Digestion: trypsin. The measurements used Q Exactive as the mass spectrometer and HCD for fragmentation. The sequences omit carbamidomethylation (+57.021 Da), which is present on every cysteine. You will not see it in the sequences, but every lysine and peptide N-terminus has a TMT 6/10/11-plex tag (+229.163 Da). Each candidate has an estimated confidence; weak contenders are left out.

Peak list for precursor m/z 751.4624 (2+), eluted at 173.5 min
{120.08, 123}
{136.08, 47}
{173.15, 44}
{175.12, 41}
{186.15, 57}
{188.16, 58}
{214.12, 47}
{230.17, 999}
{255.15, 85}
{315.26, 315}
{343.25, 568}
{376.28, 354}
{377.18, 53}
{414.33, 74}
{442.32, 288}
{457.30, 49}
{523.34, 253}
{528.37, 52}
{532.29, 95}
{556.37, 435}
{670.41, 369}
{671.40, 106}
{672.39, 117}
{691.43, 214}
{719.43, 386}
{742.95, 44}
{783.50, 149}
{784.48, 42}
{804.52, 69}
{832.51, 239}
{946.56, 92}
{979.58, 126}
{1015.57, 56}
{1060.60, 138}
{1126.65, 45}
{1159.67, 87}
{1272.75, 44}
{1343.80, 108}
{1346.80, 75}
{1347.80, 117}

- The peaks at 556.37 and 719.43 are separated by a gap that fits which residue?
  The gap is 163.06, which matches tyrosine (Y), residue mass 163.06.

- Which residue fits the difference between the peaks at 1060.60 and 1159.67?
  Measured gap 99.07 versus residue mass 99.07: a match to valine (V).

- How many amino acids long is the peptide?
  Peptide length = 8 residues.

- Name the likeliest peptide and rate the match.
  LVNYIFFK - 99%

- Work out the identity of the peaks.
  120.08 [F immonium], 136.08 [Y immonium], 214.12 [VN internal], 230.17 [cleaved tag], 315.26 [a1], 343.25 [b1], 376.28 [y1], 377.18 [VNY internal], 414.33 [a2], 442.32 [b2], 523.34 [y2], 528.37 [a3], 556.37 [b3], 670.41 [y3], 691.43 [a4], 719.43 [b4], 742.95 [p-17(2+)], 783.50 [y4], 804.52 [a5], 832.51 [b5], 946.56 [y5], 979.58 [b6], 1060.60 [y6], 1126.65 [b7], 1159.67 [y7]